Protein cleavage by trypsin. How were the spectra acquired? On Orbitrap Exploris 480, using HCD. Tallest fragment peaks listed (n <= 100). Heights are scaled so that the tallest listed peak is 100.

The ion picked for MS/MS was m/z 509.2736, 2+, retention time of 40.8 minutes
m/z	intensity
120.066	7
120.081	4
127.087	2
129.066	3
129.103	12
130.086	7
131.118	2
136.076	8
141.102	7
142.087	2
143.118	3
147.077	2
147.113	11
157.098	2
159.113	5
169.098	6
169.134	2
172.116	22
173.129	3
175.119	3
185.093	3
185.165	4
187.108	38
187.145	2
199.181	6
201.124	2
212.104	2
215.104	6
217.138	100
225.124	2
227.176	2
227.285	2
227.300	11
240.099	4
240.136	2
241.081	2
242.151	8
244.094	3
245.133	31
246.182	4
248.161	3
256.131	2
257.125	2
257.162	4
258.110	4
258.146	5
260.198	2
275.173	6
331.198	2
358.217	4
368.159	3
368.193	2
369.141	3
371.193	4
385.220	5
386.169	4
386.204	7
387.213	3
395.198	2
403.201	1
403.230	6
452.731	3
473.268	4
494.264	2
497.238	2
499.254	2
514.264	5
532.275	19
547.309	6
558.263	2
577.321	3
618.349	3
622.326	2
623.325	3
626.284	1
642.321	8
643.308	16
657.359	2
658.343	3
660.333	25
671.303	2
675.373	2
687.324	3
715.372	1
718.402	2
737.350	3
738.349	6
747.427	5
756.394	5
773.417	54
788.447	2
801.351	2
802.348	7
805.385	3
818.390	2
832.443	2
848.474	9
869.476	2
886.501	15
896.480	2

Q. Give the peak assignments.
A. {"129.103": "y1-18", "130.086": "y1-17", "147.113": "y1", "199.181": "int(LL-28)", "217.138": "a2", "227.176": "int(LL)", "240.099": "int(QE-18)", "242.151": "int(LQ)", "245.133": "b2", "257.125": "int(QQ)", "257.162": "y2-18", "258.110": "int(QE)", "258.146": "y2-17", "275.173": "y2", "358.217": "b3", "368.159": "int(QEQ-18)", "371.193": "int(LQE)", "385.220": "y3-18", "386.169": "int(QEQ)", "386.204": "y3-17", "387.213": "y6^2+", "403.230": "y3", "499.254": "int(LQEQ)", "514.264": "y4-18", "532.275": "y4", "642.321": "y5-18", "643.308": "y5-17", "660.333": "y5", "756.394": "y6-17", "773.417": "y6", "869.476": "y7-17", "886.501": "y7"}

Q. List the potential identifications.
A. MLLQEQQK - 99%